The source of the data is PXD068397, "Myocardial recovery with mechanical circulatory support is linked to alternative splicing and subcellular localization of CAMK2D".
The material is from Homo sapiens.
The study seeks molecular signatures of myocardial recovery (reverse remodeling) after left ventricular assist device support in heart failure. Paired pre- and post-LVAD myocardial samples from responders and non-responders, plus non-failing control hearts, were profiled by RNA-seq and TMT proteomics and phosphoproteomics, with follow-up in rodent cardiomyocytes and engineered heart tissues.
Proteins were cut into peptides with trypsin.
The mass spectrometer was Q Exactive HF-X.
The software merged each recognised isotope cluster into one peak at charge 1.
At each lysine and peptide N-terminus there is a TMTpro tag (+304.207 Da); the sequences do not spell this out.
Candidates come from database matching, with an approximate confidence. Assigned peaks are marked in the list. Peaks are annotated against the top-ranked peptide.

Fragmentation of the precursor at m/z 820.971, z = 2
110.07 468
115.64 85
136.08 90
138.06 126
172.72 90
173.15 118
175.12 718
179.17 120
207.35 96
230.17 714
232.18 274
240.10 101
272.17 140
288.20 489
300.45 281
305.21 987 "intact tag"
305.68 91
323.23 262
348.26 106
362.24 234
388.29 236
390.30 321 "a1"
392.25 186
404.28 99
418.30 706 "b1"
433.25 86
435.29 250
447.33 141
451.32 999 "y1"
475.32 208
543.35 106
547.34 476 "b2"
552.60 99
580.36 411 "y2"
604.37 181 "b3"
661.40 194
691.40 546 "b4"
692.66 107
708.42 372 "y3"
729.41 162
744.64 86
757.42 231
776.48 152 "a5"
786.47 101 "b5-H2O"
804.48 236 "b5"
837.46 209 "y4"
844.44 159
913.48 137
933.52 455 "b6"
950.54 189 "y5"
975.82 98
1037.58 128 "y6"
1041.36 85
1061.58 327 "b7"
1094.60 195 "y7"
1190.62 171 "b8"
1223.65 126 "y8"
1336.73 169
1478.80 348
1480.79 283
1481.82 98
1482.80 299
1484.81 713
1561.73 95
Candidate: LEGSLEQEK
ID confidence: secure
PTMs: only the fixed ones
Elemental formula: C59[13C]14H123N13[15N]4O24
Backbone bonds with an ion: 8 of 8
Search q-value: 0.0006
Specificity: one end was not made by the enzyme